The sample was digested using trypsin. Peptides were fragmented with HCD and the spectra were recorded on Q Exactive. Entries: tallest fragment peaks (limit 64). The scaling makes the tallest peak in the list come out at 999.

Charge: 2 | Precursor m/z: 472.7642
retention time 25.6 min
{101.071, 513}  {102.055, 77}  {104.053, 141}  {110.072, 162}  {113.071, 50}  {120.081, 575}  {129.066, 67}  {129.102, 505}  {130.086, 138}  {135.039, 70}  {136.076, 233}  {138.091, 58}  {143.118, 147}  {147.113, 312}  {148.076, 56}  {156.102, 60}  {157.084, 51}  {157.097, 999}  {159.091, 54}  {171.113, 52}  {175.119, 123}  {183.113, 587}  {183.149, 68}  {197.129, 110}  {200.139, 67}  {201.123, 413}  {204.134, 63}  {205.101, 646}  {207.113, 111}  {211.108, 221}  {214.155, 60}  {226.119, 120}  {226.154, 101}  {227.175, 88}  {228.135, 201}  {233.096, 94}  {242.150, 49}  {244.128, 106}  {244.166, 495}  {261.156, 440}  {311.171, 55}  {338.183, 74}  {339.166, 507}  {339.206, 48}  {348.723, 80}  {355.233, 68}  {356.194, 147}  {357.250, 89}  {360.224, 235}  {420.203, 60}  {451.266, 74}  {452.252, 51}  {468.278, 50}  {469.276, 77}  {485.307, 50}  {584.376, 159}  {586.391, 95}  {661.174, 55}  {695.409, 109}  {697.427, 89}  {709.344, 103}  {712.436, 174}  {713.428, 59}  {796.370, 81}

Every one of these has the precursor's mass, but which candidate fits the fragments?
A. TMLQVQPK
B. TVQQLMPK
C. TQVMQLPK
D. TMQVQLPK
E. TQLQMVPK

Option D.

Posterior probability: 0.99
Peaks accounted for: 101.071 = imm. Q, 104.053 = imm. M, 129.102 = y1-H2O, 130.086 = y1-NH3, 147.113 = y1, 205.101 = a2, 226.154 = y2-H2O, 233.096 = b2, 244.166 = y2, 356.194 = internal-QVQ, 357.250 = y3, 468.278 = y4-NH3, 469.276 = internal-QVQL, 485.307 = y4, 584.376 = y5, 695.409 = y6-NH3, 712.436 = y6